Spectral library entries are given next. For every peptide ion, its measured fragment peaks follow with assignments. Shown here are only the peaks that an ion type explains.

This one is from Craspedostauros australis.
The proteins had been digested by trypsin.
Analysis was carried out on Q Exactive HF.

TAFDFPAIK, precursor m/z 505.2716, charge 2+
70.066 <15> Imm-P
74.061 <24> a1
84.081 <14> Imm-K-17
86.097 <53> Imm-L/I
120.081 <61> Imm-F
129.101 <22> y1-18
130.087 <5> y1-17
145.097 <100> a2
147.113 <9> y1
169.098 <6> int(PA)
173.092 <40> b2
260.197 <9> y2
263.102 <8> int(FD)
428.285 <25> y4
575.355 <22> y5
690.384 <13> y6
837.453 <23> y7
Est. probability: 0.99

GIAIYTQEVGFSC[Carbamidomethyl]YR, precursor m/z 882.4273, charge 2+
136.076 <42> Imm-Y
143.118 <40> a2
171.113 <72> b2
175.119 <100> y1
242.150 <89> b3
789.330 <85> y6
888.404 <54> y7
1017.442 <34> y8
1145.494 <48> y9
1246.531 <74> y10
1409.599 <68> y11
Est. probability: 0.99

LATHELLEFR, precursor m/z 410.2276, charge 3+
86.097 <100> Imm-L/I
110.071 <21> Imm-H
120.081 <10> Imm-F
157.134 <17> a2
239.112 <13> int(TH)
310.150 <11> int(ATH)
322.186 <29> y2
451.229 <23> y3
472.254 <39> y7^2
558.297 <14> y9^2
564.318 <14> y4
677.403 <22> y5
806.440 <31> y6
Est. probability: 0.99

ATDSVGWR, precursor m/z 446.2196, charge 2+
72.081 <35> Imm-V
74.060 <25> Imm-T
145.097 <93> a2
155.081 <34> b2-18
173.092 <62> b2
175.119 <47> y1
270.108 <17> b3-18
361.196 <10> y2
375.148 <8> b4
401.190 <9> y3-17
418.219 <92> y3
437.219 <10> precursor-18^2
517.286 <42> y4
604.320 <77> y5
701.333 <10> y6-18
719.346 <100> y6
Est. probability: 0.99